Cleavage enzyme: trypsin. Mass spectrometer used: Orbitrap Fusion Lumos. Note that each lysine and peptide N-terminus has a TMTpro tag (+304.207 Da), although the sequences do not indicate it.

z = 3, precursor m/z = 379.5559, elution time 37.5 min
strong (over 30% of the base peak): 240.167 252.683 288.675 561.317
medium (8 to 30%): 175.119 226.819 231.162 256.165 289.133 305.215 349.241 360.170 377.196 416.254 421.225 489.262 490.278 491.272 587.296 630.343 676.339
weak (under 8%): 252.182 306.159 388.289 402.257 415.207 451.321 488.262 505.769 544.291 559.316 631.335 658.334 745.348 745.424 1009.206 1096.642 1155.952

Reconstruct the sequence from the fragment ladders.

The precursor has m/z 379.5559 and charge 3+, which gives a neutral mass of 1135.646 Da.

Here is the y series, read from the C-terminus and starting from water plus a proton (19.018):
y1 175.119: +156.101 = R
y2 306.159: +131.040 = M
y3 377.196: +71.037 = A
y4 490.278: +113.082 = L/I
y5 561.317: +71.039 = A
y6 676.339: +115.022 = a gap consistent with D
Going from the last y ion to the whole peptide (MH+): 460.31 = R with the terminal +304.21

Putting the steps together: R[gap 115.022]ALAMR. This is not a full sequence. Read L as L or I.

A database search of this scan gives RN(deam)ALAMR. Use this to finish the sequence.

N(deam) accounts for the 115.022 gap (calc. 115.027).
Total: 1135.646 Da calculated, 1135.646 Da from the precursor.

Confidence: confident, 99%
Peak annotations: 175.119 [y1+]; 231.162 [b1++]; 256.165 [ALA internal]; 288.675 [b2++]; 289.133 [y2-NH3+]; 305.215 [tag ion]; 306.159 [y2+]; 360.170 [y3-NH3+]; 377.196 [y3+]; 416.254 [b5++]; 490.278 [y4+]; 544.291 [y5-NH3+]; 559.316 [b2-NH3+]; 561.317 [y5+]; 676.339 [y6+]